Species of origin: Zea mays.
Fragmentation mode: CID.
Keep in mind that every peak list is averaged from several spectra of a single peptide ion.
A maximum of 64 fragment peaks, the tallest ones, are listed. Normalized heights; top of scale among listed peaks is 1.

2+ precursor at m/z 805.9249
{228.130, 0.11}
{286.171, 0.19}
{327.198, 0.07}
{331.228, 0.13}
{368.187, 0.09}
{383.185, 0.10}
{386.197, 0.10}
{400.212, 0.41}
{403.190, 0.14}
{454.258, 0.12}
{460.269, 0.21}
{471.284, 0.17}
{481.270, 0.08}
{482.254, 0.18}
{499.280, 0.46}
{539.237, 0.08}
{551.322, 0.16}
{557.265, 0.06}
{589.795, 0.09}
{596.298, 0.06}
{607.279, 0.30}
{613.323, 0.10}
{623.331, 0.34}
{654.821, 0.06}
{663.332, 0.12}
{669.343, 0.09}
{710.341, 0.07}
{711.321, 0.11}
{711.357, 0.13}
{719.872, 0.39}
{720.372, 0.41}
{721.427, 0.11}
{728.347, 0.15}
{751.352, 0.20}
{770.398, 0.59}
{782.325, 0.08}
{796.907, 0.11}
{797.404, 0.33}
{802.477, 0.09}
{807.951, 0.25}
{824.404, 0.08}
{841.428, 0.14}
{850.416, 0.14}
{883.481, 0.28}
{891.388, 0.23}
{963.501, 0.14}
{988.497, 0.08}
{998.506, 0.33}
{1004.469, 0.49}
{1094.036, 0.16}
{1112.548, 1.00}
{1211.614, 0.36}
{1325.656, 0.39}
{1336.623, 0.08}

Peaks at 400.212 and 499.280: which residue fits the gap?
Gap: 99.068 | Match: valine (V) | Residue mass: 99.068

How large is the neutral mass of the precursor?
Take the m/z, subtract 1.00728, multiply what remains by 2, and you get 1609.835 Da.

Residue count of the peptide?
14 residues long.

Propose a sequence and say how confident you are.
TAINVNDIFYEIAK - 0.99

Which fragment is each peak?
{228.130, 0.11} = internal IN
{286.171, 0.19} = b3
{327.198, 0.07} = internal INV
{331.228, 0.13} = y3
{368.187, 0.09} = none
{383.185, 0.10} = b4-NH3
{386.197, 0.10} = none
{400.212, 0.41} = b4
{403.190, 0.14} = none
{454.258, 0.12} = none
{460.269, 0.21} = y4
{471.284, 0.17} = a5
{481.270, 0.08} = b5-H2O
{482.254, 0.18} = b5-NH3
{499.280, 0.46} = b5
{539.237, 0.08} = internal DIFY
{551.322, 0.16} = none
{557.265, 0.06} = none
{589.795, 0.09} = none
{596.298, 0.06} = b6-NH3
{607.279, 0.30} = none
{613.323, 0.10} = b6
{623.331, 0.34} = y5
{654.821, 0.06} = y11-NH3^2+
{663.332, 0.12} = y11^2+
{669.343, 0.09} = none
{710.341, 0.07} = b7-H2O
{711.321, 0.11} = b7-NH3
{711.357, 0.13} = y12-NH3^2+
{719.872, 0.39} = y12^2+
{720.372, 0.41} = y12^2+ M+1
{721.427, 0.11} = none
{728.347, 0.15} = b7
{751.352, 0.20} = none
{770.398, 0.59} = y6
{782.325, 0.08} = none
{796.907, 0.11} = precursor-H2O^2+
{797.404, 0.33} = precursor-NH3^2+
{802.477, 0.09} = none
{807.951, 0.25} = none
{824.404, 0.08} = b8-NH3
{841.428, 0.14} = b8
{850.416, 0.14} = none
{883.481, 0.28} = y7
{891.388, 0.23} = none
{963.501, 0.14} = none
{988.497, 0.08} = b9
{998.506, 0.33} = y8
{1004.469, 0.49} = none
{1094.036, 0.16} = none
{1112.548, 1.00} = y9
{1211.614, 0.36} = y10
{1325.656, 0.39} = y11
{1336.623, 0.08} = none

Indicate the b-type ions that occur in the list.
b3, b4, b5, b6, b7, b8 and b9.

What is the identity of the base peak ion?
Peak m/z 1112.548 -> y9: the last 9 residues (NDIFYEIAK), charge 1+.

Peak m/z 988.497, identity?
The peak at m/z 988.497 is the ion b9, which here means the first 9 residues (TAINVNDIF), charge 1+.

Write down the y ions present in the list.
y3, y4, y5, y6, y7, y8, y9, y10, y11 and y12.